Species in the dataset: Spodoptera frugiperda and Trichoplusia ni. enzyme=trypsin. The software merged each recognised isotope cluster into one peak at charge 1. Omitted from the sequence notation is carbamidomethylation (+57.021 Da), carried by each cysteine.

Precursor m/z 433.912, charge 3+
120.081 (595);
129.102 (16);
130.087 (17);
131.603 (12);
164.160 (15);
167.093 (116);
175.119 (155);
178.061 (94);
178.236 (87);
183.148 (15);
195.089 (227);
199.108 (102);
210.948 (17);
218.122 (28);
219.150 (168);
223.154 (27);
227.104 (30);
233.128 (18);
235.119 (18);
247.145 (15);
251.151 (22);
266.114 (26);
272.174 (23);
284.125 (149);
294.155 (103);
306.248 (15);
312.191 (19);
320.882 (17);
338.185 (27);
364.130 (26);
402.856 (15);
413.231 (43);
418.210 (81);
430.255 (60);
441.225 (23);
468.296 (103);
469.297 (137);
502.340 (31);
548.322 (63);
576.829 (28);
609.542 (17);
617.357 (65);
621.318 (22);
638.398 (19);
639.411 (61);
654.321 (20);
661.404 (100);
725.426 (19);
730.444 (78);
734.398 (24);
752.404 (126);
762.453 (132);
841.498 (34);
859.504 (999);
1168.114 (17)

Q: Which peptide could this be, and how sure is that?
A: FVGHPTLLPYR
Estimated probability: 99%

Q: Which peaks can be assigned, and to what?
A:
| m/z | ion |
|---|---|
| 120.081 | Imm-F |
| 167.093 | internal-GH-CO |
| 175.119 | y1 |
| 195.089 | internal-GH |
| 199.108 | internal-PT |
| 218.122 | y3++ |
| 219.150 | a2 |
| 235.119 | internal-HP |
| 247.145 | b2 |
| 294.155 | internal-VGH |
| 312.191 | internal-PTL |
| 338.185 | y2 |
| 413.231 | a4 |
| 418.210 | y3-NH3 |
| 430.255 | y7++ |
| 441.225 | b4 |
| 548.322 | y4 |
| 576.829 | y10++ |
| 621.318 | b6-H2O |
| 661.404 | y5 |
| 734.398 | b7-H2O |
| 752.404 | b7 |
| 762.453 | y6 |
| 841.498 | y7-H2O |
| 859.504 | y7 |